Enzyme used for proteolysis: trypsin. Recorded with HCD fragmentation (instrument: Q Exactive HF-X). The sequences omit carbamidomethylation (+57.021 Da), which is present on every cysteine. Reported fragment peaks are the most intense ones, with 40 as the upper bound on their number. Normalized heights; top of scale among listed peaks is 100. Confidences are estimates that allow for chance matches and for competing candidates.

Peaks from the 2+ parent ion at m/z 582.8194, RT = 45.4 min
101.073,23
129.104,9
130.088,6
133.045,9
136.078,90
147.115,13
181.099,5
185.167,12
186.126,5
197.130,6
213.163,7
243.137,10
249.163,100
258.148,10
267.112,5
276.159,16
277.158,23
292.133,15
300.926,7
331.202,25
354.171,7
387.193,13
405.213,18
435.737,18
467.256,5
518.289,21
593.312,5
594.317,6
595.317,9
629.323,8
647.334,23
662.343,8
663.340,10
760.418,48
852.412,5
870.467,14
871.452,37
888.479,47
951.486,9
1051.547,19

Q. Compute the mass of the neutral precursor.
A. M = (m/z − 1.00728) × 2 = 1163.624 Da.

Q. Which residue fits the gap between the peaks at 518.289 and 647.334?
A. The peaks are 129.045 apart, matching glutamate (E) with residue mass 129.043.

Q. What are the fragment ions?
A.
* 147.115 = y1 +K
* 276.159 = y2 +E
* 518.289 = y4 +LE
* 647.334 = y5 +E
* 888.479 = y7 +QL
* 1051.547 = y8 +Y
* 277.158 = b2 +LY
* 405.213 = b3 +Q
* 129.104 = y1-H2O
* 130.088 = y1-NH3
* 258.148 = y2-H2O
* 387.193 = y3-H2O
* 629.323 = y5-H2O
* 870.467 = y7-H2O
* 435.737 = y7-H2O++
* 871.452 = b7-H2O
* 249.163 = a2
* 243.137 = LE internal
* 292.133 = YQ internal
* 101.073 = Imm-Q
* 136.078 = Imm-Y

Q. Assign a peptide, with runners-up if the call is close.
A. LYQLELEEK
How sure: high, 99%

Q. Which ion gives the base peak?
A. The ion a2 gives the peak at m/z 249.163; it corresponds to the first 2 residues (LY), charge 1+, minus CO.

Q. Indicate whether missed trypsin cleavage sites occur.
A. No, none.

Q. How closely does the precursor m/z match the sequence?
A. The m/z calculates to 582.8110, so the error is +14.4 ppm.